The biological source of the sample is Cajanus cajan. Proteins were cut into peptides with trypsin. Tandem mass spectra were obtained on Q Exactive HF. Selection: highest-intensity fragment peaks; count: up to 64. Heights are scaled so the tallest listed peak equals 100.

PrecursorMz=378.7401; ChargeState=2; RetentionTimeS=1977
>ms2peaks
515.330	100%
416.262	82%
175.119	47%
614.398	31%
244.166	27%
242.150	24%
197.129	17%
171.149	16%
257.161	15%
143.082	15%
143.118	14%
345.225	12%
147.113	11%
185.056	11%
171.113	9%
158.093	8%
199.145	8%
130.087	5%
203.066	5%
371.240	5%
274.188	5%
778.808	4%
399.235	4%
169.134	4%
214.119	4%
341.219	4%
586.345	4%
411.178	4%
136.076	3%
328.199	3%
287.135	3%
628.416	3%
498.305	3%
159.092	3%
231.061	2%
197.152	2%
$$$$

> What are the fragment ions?
143.082 b2 | 143.118 int AV-CO | 158.093 y1-NH3 | 171.113 int AV | 171.149 int VV-CO | 175.119 y1 | 199.145 int VV | 242.150 b3 | 257.161 y2-NH3 | 274.188 y2 | 328.199 y3-NH3 | 341.219 b4 | 345.225 y3 | 399.235 y4-NH3 | 416.262 y4 | 498.305 y5-NH3 | 515.330 y5 | 614.398 y6

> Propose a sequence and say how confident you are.
AAVVAAVR
Certainty: 99%

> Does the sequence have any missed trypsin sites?
Count: 0.

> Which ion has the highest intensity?
The signal at m/z 515.330 is annotated y5: the last 5 residues (VAAVR), charge 1+.

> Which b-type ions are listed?
b2, b3 and b4.